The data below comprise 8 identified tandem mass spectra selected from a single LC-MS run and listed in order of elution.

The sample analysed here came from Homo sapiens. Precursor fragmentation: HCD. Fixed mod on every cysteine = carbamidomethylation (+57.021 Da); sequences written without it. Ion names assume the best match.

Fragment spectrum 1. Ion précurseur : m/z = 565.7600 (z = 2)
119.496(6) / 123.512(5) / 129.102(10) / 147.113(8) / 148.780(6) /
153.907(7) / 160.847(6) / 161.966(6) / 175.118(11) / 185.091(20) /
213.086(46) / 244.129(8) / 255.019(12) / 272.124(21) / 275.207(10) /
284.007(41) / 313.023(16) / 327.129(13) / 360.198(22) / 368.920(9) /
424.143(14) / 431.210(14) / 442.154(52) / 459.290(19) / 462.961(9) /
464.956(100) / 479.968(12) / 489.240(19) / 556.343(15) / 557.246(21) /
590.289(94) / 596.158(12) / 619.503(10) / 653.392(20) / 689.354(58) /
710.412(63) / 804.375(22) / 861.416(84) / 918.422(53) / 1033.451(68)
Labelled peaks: 175.118: y(1); 185.091: a(2); 213.086: b(2); 327.129: b(3); 360.198: y(3); 424.143: b(4)-H2O; 442.154: b(4); 489.240: y(4); 557.246: precursor-NH3 2+; 590.289: y(5); 689.354: y(6); 804.375: y(7); 918.422: y(8); 1033.451: y(9)
ID: PDNDVTEGQR
Match confidence: 90%
Could also be: none found
Share of listed intensity explained: 49%
Cleavages seen: 8 of 9

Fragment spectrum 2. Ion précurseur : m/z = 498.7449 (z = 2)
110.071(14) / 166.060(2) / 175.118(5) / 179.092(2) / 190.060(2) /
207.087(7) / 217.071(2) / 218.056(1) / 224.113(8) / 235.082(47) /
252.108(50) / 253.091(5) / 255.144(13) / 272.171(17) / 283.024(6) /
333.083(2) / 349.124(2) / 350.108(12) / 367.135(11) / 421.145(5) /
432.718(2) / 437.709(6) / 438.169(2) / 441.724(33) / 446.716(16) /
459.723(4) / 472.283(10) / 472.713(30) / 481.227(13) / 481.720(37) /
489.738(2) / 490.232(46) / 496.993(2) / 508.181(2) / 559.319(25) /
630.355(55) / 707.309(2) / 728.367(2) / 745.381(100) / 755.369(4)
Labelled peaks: 110.071: imm H; 175.118: y(1); 224.113: a(2); 235.082: b(2)-NH3; 252.108: b(2); 253.091: HD internal; 255.144: y(2)-NH3; 272.171: y(2); 349.124: b(3)-H2O; 350.108: b(3)-NH3; 367.135: b(3); 421.145: b(4)-NH3; 432.718: y(8)-H2O 2+; 438.169: b(4); 441.724: y(8) 2+; 472.283: y(4); 489.738: precursor-H2O 2+; 490.232: precursor-NH3 2+; 508.181: b(5)-NH3; 559.319: y(5); 630.355: y(6); 707.309: b(7)-H2O; 745.381: y(7)
ID: NHDASSIPR
Match confidence: 99%
Could also be: none found
Share of listed intensity explained: 77%
Cleavages seen: 7 of 8

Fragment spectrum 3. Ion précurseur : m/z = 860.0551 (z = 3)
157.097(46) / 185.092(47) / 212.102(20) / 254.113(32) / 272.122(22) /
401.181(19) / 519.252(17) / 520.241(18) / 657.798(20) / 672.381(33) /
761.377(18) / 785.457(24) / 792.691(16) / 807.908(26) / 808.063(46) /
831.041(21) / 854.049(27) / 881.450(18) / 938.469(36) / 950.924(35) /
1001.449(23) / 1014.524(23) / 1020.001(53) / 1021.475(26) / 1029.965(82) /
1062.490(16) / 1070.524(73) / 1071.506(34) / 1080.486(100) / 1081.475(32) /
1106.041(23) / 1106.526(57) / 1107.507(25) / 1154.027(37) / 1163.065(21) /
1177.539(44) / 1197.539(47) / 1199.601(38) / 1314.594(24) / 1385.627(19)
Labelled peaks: 157.097: a(2); 185.092: b(2); 254.113: b(3)-H2O; 272.122: b(3); 401.181: b(4)-H2O; 519.252: y(5); 520.241: b(5); 657.798: y(12) 2+; 761.377: y(7); 831.041: y(24) 3+; 854.049: precursor-H2O 3+; 950.924: y(18) 2+; 1001.449: y(19) 2+; 1029.965: y(20) 2+; 1080.486: y(21) 2+; 1154.027: y(22) 2+; 1177.539: y(11); 1197.539: y(23) 2+; 1314.594: y(12); 1385.627: y(13)
ID: SPSFTGTGDTEIAHATEDLENNGSK
Match confidence: 90%
Could also be: none found
Share of listed intensity explained: 52%
Cleavages seen: 12 of 24

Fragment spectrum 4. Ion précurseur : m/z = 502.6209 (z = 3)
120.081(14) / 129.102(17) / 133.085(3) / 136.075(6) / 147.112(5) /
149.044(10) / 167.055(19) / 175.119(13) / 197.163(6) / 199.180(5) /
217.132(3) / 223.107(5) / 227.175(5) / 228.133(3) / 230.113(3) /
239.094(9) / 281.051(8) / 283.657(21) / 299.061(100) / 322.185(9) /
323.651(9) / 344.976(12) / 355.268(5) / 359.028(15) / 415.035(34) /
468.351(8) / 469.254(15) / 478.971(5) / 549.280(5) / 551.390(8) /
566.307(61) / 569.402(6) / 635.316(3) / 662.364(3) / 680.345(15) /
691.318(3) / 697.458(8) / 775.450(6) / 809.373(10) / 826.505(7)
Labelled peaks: 120.081: imm F; 175.119: y(1); 283.657: y(4) 2+; 322.185: y(2); 355.268: b(3); 468.351: b(4); 469.254: y(3); 549.280: y(4)-NH3; 551.390: b(5)-H2O; 566.307: y(4); 569.402: b(5); 680.345: y(5); 697.458: b(6); 826.505: b(7)
ID: KILLTQENPFFR
Match confidence: 99%
Could also be: none found
Share of listed intensity explained: 39%
Cleavages seen: 9 of 11

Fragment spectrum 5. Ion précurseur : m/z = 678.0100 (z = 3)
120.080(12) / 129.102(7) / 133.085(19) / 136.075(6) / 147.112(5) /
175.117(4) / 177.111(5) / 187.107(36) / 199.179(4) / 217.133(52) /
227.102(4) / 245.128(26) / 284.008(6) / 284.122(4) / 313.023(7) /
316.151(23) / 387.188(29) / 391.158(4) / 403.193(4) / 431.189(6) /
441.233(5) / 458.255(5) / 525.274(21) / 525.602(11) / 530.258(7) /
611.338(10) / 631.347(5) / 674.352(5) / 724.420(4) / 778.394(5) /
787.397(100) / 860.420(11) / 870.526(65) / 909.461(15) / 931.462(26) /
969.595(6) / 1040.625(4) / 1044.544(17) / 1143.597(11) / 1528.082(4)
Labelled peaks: 120.080: imm F; 175.117: y(1); 187.107: a(2); 217.133: PF-CO internal; 227.102: PE internal; 245.128: PF internal; 284.122: PEG internal; 431.189: FPEG internal; 530.258: PEGFV internal; 631.347: y(5); 674.352: y(12) 2+; 778.394: y(14)-H2O 2+; 787.397: y(14) 2+; 860.420: y(7); 909.461: y(16) 2+; 931.462: y(8); 1044.544: y(9); 1143.597: y(10)
ID: N[Deamidated]VPFPEGFVIANDVDNKR
Match confidence: 85%
Could also be: NVPFPEGFVIANDVDNKR as its M+1 isotope, 15%
Share of listed intensity explained: 58%
Cleavages seen: 9 of 17

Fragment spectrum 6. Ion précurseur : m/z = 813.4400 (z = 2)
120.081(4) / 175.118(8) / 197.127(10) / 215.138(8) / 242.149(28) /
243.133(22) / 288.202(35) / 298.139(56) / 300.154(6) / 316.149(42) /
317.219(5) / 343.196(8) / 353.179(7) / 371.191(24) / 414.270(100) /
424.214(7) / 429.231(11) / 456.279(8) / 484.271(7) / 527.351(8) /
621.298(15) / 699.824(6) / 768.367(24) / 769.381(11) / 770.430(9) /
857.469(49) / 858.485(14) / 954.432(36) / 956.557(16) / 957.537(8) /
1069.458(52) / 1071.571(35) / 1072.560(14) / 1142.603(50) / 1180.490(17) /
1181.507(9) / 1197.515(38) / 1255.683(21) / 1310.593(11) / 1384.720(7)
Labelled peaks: 215.138: LE-CO internal; 242.149: b(3); 243.133: LE internal; 300.154: LAD internal; 317.219: y(3); 343.196: a(4); 353.179: b(4)-H2O; 371.191: b(4); 414.270: y(4); 456.279: a(5); 484.271: b(5); 527.351: y(5); 770.430: y(7); 857.469: y(8); 956.557: y(9); 1071.571: y(10); 1142.603: y(11); 1255.683: y(12); 1384.720: y(13)
ID: GALELADVSNELPGLK
Match confidence: 99%
Could also be: none found
Share of listed intensity explained: 49%
Cleavages seen: 10 of 15

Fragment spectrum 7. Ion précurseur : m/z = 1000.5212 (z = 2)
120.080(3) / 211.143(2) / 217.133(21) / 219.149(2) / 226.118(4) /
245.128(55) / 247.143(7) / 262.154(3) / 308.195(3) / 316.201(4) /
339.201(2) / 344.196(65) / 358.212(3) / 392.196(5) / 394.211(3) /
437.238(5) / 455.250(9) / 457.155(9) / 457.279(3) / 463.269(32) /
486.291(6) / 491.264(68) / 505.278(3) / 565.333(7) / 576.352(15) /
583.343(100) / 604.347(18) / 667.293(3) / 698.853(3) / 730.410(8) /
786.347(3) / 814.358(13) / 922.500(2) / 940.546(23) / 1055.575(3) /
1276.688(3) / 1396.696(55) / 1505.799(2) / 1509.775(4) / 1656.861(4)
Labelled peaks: 120.080: imm F; 211.143: IP internal; 217.133: a(2); 219.149: FV-CO internal; 245.128: b(2); 247.143: FV internal; 308.195: PPI internal; 316.201: a(3); 344.196: b(3); 358.212: FIP internal; 394.211: FVF internal; 437.238: PPIE internal; 457.155: PEDD internal; 457.279: VFIP internal; 463.269: a(4); 486.291: y(4); 491.264: b(4); 565.333: y(5)-H2O; 576.352: a(5); 583.343: y(5); 604.347: b(5); 667.293: PEDDPL internal; 698.853: y(12) 2+; 730.410: y(6); 940.546: y(8); 1055.575: y(9); 1396.696: y(12); 1509.775: y(13)
ID: PFVFIPEDDPLFPPIEK
Match confidence: 99%
Could also be: none found
Share of listed intensity explained: 91%
Cleavages seen: 9 of 16

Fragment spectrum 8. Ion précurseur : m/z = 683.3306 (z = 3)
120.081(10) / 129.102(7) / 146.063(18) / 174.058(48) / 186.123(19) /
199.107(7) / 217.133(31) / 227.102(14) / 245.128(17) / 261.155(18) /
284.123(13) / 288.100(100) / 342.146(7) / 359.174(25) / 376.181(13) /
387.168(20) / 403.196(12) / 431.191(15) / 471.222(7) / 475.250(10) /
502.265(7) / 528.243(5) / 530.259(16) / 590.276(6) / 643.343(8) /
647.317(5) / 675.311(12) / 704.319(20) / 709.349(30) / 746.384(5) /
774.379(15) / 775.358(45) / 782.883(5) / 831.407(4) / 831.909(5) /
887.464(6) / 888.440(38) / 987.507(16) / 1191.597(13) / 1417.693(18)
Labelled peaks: 120.081: imm F; 129.102: y(1)-H2O; 146.063: a(1); 174.058: b(1); 199.107: PE-CO internal; 217.133: PF-CO internal; 227.102: PE internal; 245.128: PF internal; 261.155: y(2); 284.123: PEG internal; 288.100: b(2); 359.174: a(3); 376.181: y(3); 387.168: b(3); 431.191: FPEG internal; 471.222: PFPE internal; 475.250: y(4); 528.243: PFPEG internal; 530.259: PEGFV internal; 590.276: y(5); 643.343: PEGFVI internal; 675.311: PFPEGF internal; 704.319: y(6); 709.349: y(13) 2+; 775.358: y(7); 782.883: y(14) 2+; 831.407: y(15) 2+; 831.909: y(15) 2+ iso1; 888.440: y(8); 987.507: y(9); 1191.597: y(11); 1417.693: y(13)
ID: [Acetyl]-MNVPFPEGFVIANDVDNK
Match confidence: 99%
Could also be: none found
Share of listed intensity explained: 89%
Cleavages seen: 14 of 17